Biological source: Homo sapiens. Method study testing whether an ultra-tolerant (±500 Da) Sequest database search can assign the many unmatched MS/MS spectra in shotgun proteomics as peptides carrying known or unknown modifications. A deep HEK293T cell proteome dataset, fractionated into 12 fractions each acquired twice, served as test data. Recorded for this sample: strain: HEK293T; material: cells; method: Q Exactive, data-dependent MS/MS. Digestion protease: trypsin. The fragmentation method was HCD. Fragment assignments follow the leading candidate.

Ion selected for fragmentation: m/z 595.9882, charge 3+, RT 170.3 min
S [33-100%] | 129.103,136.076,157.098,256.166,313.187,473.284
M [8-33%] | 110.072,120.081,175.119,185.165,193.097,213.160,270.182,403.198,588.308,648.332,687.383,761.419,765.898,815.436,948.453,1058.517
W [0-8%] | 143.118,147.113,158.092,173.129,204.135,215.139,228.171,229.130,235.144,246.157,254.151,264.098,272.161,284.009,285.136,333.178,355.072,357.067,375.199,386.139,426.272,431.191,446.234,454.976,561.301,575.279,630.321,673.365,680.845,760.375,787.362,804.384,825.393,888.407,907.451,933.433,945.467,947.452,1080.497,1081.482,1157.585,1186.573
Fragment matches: 129.103 a_1 | 157.098 b_1 | 158.092 y_1-NH3 | 175.119 y_1 | 215.139 internal-LT | 228.171 a_2 | 229.130 y_2-NH3 | 246.157 y_2 | 254.151 internal-GLT-H2O | 256.166 b_2 | 270.182 internal-VGL | 272.161 internal-GLT | 313.187 b_3 | 426.272 b_4 | 473.284 y_4 | 588.308 y_5 | 630.321 y_11^2 | 648.332 b_12-H2O^2 | 680.845 y_12^2 | 687.383 y_6 | 765.898 y_14^2 | 815.436 y_15^2 | 945.467 y_8
Top hit: [+43.0058]-LVGLTGTREEVDQVAR
Assignment confidence: near certain
Elemental formula: C74H128N24O27; Mass error: +2.6 ppm; Explained intensity: 61%